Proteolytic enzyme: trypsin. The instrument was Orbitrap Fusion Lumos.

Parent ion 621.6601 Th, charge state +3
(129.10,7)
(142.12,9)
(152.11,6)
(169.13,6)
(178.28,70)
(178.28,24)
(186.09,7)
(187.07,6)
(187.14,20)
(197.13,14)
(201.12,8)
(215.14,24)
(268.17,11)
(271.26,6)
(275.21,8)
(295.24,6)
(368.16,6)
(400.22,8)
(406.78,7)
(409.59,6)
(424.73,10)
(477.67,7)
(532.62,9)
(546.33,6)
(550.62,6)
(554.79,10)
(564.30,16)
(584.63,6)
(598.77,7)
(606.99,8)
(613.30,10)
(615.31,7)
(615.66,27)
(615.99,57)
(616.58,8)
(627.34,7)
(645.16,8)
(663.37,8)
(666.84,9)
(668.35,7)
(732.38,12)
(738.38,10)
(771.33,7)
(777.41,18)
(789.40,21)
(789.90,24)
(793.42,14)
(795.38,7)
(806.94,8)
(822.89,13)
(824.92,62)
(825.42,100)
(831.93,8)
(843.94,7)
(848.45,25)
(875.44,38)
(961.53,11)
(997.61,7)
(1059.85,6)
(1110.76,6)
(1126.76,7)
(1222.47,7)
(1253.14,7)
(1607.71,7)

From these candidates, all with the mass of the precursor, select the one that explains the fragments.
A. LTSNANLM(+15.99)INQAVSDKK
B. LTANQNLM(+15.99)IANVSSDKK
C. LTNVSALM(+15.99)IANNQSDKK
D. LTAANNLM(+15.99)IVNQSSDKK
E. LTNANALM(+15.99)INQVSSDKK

Best fit: B
Count the b and y ions that match: 4 for A, 15 for B, 4 for C, 6 for D and 8 for E.

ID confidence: very high, 99%
Annotation: 275.21 -> y2 +KK, 564.30 -> y5 +SSD, 663.37 -> y6 +V, 777.41 -> y7 +N, 848.45 -> y8 +A, 424.73 -> y8^2+, 961.53 -> y9 +I, 554.79 -> y10^2+ +M(+15.99), 668.35 -> y12^2+ +NL, 732.38 -> y13^2+ +Q, 789.40 -> y14^2+ +N, 824.92 -> y15^2+ +A, 875.44 -> y16^2+ +T, 215.14 -> b2 +LT, 400.22 -> b4 +AN, 129.10 -> y1-18, 197.13 -> b2-18, 268.17 -> b3-18, 738.38 -> b7-17, 187.14 -> a2, 615.66 -> parent-18^3+, 615.99 -> parent-17^3+, 186.09 -> internal AN, 789.90 -> y14^2+ iso1, 825.42 -> y15^2+ iso1